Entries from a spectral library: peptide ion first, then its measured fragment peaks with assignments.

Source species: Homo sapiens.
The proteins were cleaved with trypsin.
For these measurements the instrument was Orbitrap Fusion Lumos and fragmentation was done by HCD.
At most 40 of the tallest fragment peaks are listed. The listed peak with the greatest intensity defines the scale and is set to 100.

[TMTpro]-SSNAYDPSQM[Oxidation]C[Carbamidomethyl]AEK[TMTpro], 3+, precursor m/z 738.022
136.076	10	immonium Y
178.404	15	?
178.411	18	?
185.092	4	int(PS)
202.118	3	?
230.170	6	?
279.097	3	int(YD)
295.140	6	int(PSQ-H2O)
305.214	7	cleaved tag
308.073	4	int(M[Oxidation]C[Carbamidomethyl])
313.151	10	int(PSQ)
388.288	3	?
391.704	4	?
392.247	6	b1
451.320	39	y1
460.186	6	int(PSQM[Oxidation])
479.279	4	b2
562.353	7	y2-H2O
580.363	38	y2
593.322	16	b3
603.810	4	y8-CH4SO(2+)
635.809	11	y8(2+)
636.365	6	a4
651.400	27	y3
664.359	31	b4
705.855	7	?
705.908	26	?
799.428	7	a5
811.432	28	y4
827.423	23	b5
894.469	12	y5-CH4SO
924.440	4	b6-H2O
925.426	4	b6-NH3
941.448	5	y5-NH3
942.450	100	b6
958.467	9	y5
1005.502	3	?
1126.535	6	b8
1250.673	4	?
1254.592	4	b9
Posterior probability: 99%

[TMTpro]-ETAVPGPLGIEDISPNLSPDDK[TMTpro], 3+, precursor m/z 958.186
178.404	19	?
178.411	23	?
212.103	9	int(PN)
325.187	5	int(PNL)
337.223	6	?
365.218	6	int(PGPL)
389.717	4	y4(2+)
394.208	3	?
412.219	6	int(ISPN)
422.240	12	int(PGPLG)
434.257	5	b1
451.320	14	y1
507.329	4	?
535.302	2	b2
535.324	4	int(PGPLGI)
566.347	9	y2
578.348	2	a3
595.323	4	y8(2+)
606.342	29	b3
625.319	3	int(PLGIED)
664.366	7	?
677.416	7	a4
681.374	3	y3
704.409	3	?
705.410	100	b4
778.427	48	y4
779.392	16	?
811.421	2	?
859.485	10	b6
865.459	21	y5
892.477	3	?
978.543	5	y6
979.510	4	?
1069.621	3	b8
1092.585	3	y7
1126.643	4	b9
1189.638	19	y8
1239.727	3	b10
1276.672	9	y9
1484.800	2	?
Posterior probability: 99%

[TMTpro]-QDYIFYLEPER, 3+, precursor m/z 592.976
120.081	28	immonium F
136.076	34	immonium Y
149.486	11	?
149.496	12	?
149.501	10	?
149.506	14	?
149.511	20	?
149.516	22	?
149.521	39	?
149.526	28	?
149.531	56	?
149.537	100	?
149.542	73	?
149.547	30	?
149.552	41	?
149.557	28	?
149.562	21	?
149.568	18	?
149.572	9	?
149.577	14	?
149.587	11	?
149.592	9	?
175.119	13	y1
178.409	43	?
305.214	11	cleaved tag
392.246	19	?
401.214	20	y3
451.320	25	?
505.331	14	?
530.257	9	y4
548.300	35	b2
643.341	21	y5
647.405	13	?
670.357	10	?
711.364	30	b3
741.394	16	?
746.474	12	?
806.404	20	y6
824.448	21	b4
953.472	25	y7
Posterior probability: 99%

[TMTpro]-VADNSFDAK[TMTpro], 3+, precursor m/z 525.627
120.081	100	immonium F
159.077	5	int(AD-CO)
178.406	18	?
178.412	3	?
184.072	3	?
187.071	3	int(AD)
207.113	12	int(SF-CO)
217.097	4	int(SF-H2O)
230.077	3	int(DN)
230.170	8	?
235.108	6	int(SF)
263.103	9	int(FD)
305.215	11	cleaved tag
350.135	4	int(SFD)
373.212	3	?
376.288	7	a1
378.204	6	?
387.210	20	?
388.288	5	?
396.215	7	?
404.283	48	b1
419.157	3	?
438.234	5	?
446.747	3	?
447.239	8	?
451.321	68	y1
475.321	35	b2
522.358	65	y2
590.348	63	b3
607.374	5	?
619.374	10	y3-H2O
636.382	3	?
637.385	79	y3
676.395	4	a4
686.380	3	b4-H2O
704.390	51	b4
763.427	12	a5
773.412	38	b5-H2O
784.453	10	y4
791.422	46	b5
Posterior probability: 99%

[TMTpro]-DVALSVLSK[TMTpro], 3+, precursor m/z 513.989
159.113	7	?
178.409	12	?
183.113	6	int(LS-H2O)
185.165	4	?
201.123	4	int(LS)
217.134	14	?
230.170	7	?
245.129	4	?
254.150	6	?
305.215	6	cleaved tag
386.730	22	?
388.288	4	?
395.736	6	?
412.746	6	?
420.242	15	b1
433.274	6	?
451.321	53	y1
504.347	4	?
519.310	37	b2
532.342	19	?
537.350	4	?
538.353	100	y2
548.337	4	?
562.353	6	a3
580.363	19	?
590.348	87	b3
603.379	44	?
633.426	5	y3-H2O
651.437	44	y3
703.431	30	b4
716.463	14	?
727.432	15	?
750.505	4	y4
762.468	4	a5
772.453	79	b5-H2O
790.463	39	b5
824.484	11	?
837.537	3	y5
871.521	15	b6-H2O
889.532	8	b6
Posterior probability: 90%

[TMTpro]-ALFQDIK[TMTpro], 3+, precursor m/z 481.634
120.081	62	immonium F
165.102	2	?
178.404	5	?
178.411	5	?
181.061	3	?
199.071	1	?
201.123	7	?
226.082	3	?
227.066	5	?
230.170	5	?
232.177	1	?
233.180	2	?
244.093	6	int(QD)
276.135	5	int(FQ)
305.215	7	cleaved tag
348.257	6	a1
374.135	6	?
375.249	2	?
376.252	49	b1
388.289	3	?
391.162	4	int(FQD)
395.244	3	y4-H2O(2+)
434.294	1	y1-NH3
450.318	3	?
451.321	79	y1
461.342	8	a2
488.334	3	?
489.336	100	b2
564.405	19	y2
608.410	8	a3
636.405	29	b3
653.431	2	?
661.421	2	y3-H2O
679.432	18	y3
764.464	3	b4
772.453	1	?
790.465	6	y4-NH3
807.494	1	y4
862.464	3	b5-NH3
879.490	21	b5
Posterior probability: 99%